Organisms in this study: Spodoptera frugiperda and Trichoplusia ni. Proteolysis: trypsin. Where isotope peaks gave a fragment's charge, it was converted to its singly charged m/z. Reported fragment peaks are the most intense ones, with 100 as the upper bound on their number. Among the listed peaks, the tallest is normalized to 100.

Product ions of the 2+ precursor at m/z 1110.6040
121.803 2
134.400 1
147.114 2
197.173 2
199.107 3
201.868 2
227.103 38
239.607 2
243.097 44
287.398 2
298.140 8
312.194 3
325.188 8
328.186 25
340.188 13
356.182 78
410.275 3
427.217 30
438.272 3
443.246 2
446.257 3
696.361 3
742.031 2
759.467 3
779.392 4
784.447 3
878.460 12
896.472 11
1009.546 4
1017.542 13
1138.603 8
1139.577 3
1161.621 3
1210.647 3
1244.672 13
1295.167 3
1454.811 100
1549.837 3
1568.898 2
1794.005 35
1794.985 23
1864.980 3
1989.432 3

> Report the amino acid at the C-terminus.
K, that is, lysine.

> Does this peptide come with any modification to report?
Yes, this peptide has acetylation on the N-terminus.

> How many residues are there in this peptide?
Residue count: 20.

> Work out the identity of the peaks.
147.114: y1 | 446.257: y4 | 759.467: y7 | 1017.542: y9 | 1244.672: y11 | 1454.811: y13 | 784.447: y14 2+ | 1794.005: y16 | 243.097: b2 | 356.182: b3 | 427.217: b4 | 328.186: a3 | 199.107: int. PE-CO | 227.103: int. PE | 298.140: int. APE | 325.188: int. PIN | 340.188: int. PEI | 438.272: int. IPIN | 443.246: int. ETVI | 696.361: int. PINIEE

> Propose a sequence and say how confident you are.
(ac)-AELAPEIPINIEETVIEAVK - confident

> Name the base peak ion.
The ion at m/z 1454.811 is y13, corresponding to the last 13 residues (PINIEETVIEAVK), charge 1+.